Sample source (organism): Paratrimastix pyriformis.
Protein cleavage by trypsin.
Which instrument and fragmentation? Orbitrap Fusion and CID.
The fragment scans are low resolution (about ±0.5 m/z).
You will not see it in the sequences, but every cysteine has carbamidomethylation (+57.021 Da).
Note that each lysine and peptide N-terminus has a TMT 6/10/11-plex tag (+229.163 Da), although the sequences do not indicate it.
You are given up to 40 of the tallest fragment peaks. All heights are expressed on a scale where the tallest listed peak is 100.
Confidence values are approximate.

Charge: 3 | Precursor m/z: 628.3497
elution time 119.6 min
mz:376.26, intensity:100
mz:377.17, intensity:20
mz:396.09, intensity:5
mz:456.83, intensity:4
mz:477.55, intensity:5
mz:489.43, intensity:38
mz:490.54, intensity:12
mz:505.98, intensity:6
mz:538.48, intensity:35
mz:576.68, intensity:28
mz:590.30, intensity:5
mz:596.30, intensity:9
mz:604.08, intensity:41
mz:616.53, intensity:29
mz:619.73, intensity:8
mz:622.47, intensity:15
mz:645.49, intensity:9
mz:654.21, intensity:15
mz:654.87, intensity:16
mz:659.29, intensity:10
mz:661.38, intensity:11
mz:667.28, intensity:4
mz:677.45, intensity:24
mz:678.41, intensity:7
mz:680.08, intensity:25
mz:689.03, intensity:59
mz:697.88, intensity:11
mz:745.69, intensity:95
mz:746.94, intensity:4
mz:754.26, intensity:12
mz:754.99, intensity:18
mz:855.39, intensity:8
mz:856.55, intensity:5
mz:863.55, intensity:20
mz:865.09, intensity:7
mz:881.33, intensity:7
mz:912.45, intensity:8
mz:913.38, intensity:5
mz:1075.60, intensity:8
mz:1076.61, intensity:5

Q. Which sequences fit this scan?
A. {"TNVDPVGYMTSLK": 0.99}

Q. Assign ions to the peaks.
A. 376.26 (y1); 745.69 (b12-H2O++); 689.03 (b11-H2O++); 604.08 (b9++); 489.43 (y2); 538.48 (b8++); 677.45 (y4); 377.17 (y1 iso1); 654.21 (b10++); 622.47 (parent-H2O+++); 754.26 (b12++); 490.54 (y2 iso1); 697.88 (b11++); 661.38 (y10-H2O++); 659.29 (b4); 645.49 (b10-H2O++); 912.45 (b7); 1075.60 (b8); 855.39 (b6); 678.41 (y4 iso1); 505.98 (y7-H2O++); 913.38 (b7 iso1); 1076.61 (b8 iso1); 856.55 (b6 iso1); 456.83 (b7++)

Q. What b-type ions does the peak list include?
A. b4, b6, b7, b8, b9, b10, b11 and b12.